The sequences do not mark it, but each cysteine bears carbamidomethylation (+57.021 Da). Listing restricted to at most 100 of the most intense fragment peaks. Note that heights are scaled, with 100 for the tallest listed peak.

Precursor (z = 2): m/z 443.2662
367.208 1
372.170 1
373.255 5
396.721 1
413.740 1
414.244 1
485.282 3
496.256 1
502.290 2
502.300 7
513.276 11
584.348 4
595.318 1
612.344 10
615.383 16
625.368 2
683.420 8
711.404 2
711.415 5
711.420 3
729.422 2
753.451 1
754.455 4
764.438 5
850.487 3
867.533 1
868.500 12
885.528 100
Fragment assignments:
y3: 373.255
y4: 502.300
y5: 615.383
b4: 513.276
b5: 612.344
b6: 711.415
y6-17: 754.455
b3-17: 367.208
b4-17: 496.256
b5-17: 595.318
a4: 485.282
a5: 584.348
a6: 683.420
parent: 885.528
Matches:
  NRLEVVR [almost certain, 99%]
Modified residues: none
Mass error: -1.5 ppm
Bonds covered: 5 of 6
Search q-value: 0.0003
Precursor neutral mass: 884.518 Da
Order not fixed by the main ion series: N1-R2

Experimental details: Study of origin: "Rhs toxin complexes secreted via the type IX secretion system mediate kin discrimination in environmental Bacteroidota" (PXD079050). Sample: Chryseobacterium nematophagum. Proteins were digested with trypsin. The instrument in this experiment was timsTOF HT.